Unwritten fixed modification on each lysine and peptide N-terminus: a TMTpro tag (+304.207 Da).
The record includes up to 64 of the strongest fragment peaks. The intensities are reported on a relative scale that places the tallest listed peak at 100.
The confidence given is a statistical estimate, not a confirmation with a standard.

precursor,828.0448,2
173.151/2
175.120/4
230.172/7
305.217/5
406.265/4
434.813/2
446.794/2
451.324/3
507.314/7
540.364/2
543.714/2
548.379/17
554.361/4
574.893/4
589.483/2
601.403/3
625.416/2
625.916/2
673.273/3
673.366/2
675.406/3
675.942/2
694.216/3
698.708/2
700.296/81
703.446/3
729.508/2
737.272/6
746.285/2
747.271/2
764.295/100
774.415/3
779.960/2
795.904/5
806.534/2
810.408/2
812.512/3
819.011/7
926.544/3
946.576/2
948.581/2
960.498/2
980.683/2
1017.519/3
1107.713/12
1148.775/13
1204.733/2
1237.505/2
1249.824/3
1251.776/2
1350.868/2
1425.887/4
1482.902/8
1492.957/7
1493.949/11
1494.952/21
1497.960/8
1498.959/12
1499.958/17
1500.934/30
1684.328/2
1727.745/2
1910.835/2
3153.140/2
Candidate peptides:
- TTPAKPK: probable, 95%
Calculated monoisotopic mass: 1654.0599 Da; Precursor mass error: +9.1 ppm; Backbone bonds with an ion: 5 of 6; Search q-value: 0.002; Precursor neutral mass: 1654.075 Da
Peak identities: 451.324 -> y1, 548.379 -> y2, 980.683 -> y3, 1148.775 -> y5, 574.893 -> y5 2+, 1249.824 -> y6, 625.416 -> y6 2+, 406.265 -> b1, 507.314 -> b2, 675.406 -> b4, 1107.713 -> b5, 554.361 -> b5 2+, 305.217 -> tag ion, 625.916 -> y6 2+ isotope

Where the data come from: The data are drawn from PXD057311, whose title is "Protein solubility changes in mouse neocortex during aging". The sample was sourced from Mus musculus. Sample conditions: run type: fraction series; material: neocortex; fraction: basic pH fraction 20. Enzymatic digestion was performed using trypsin. Which instrument and fragmentation? Orbitrap Exploris 480 and HCD.